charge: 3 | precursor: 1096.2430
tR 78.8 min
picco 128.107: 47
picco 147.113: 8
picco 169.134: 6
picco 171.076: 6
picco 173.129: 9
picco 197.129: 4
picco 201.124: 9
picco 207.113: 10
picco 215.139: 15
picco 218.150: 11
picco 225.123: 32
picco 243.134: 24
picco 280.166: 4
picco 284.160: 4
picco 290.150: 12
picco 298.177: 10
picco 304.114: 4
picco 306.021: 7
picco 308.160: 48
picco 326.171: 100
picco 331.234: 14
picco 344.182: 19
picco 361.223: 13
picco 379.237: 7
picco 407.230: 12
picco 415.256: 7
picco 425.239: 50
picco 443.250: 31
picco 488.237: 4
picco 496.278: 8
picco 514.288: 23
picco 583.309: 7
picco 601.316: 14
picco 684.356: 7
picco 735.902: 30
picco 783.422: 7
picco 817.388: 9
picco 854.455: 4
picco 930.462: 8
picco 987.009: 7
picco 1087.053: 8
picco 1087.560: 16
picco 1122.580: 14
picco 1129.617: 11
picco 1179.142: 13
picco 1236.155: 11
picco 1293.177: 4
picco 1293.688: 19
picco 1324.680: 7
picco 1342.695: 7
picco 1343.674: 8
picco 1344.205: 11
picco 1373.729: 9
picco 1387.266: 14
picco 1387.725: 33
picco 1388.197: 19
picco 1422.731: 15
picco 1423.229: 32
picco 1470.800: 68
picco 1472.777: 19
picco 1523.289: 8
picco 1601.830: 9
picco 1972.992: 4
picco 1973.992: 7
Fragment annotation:
y1 +K 147.113
y2 +A 218.150
y3 +L 331.234
y10 1129.617
y12 +PF 1373.729
y13 +P 1470.800
y13++ 735.902
y14 +M 1601.830
y17 +LEE 1972.992
y17++ 987.009
y19++ +TV 1087.053
y20++ +A 1122.580
y21++ +L 1179.142
y23++ +DI 1293.177
y26++ +AST 1422.731
b2 +[Acetyl]-LS 243.134
b3 +T 344.182
b4 +V 443.250
b5 +A 514.288
b6 +S 601.316
b8 +TD 817.388
b9 +I 930.462
y2-NH3 201.124
b2-H2O 225.123
b3-H2O 326.171
b4-H2O 425.239
b5-H2O 496.278
b6-H2O 583.309
b7-H2O 684.356
a1 128.107
a2 215.139
a4 415.256
int. STD 304.114
y19++ 13C 1087.560
y26++ 13C 1423.229
y17 13C 1973.992
Best match: [Acetyl]-LSTVASTDILATVLEEMPPFPERESSILAK
Estimated probability: 90%
Lower-ranked matches: nothing close
Molecular formula: C146H240N34O49S
Precursor error: +0.5 ppm
Explained intensity: 68%
Bond coverage: 18 of 29
Organism: Homo sapiens
Precursor neutral mass: 3285.707 Da

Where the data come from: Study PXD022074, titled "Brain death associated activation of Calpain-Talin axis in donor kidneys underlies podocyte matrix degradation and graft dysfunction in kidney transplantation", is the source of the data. The sample is from Homo sapiens. Sample conditions: run type: fraction series; material: kidney cortex biopsy, pooled; fraction: gel slice 08. enzyme=trypsin. What were the spectra measured on? Q Exactive HF.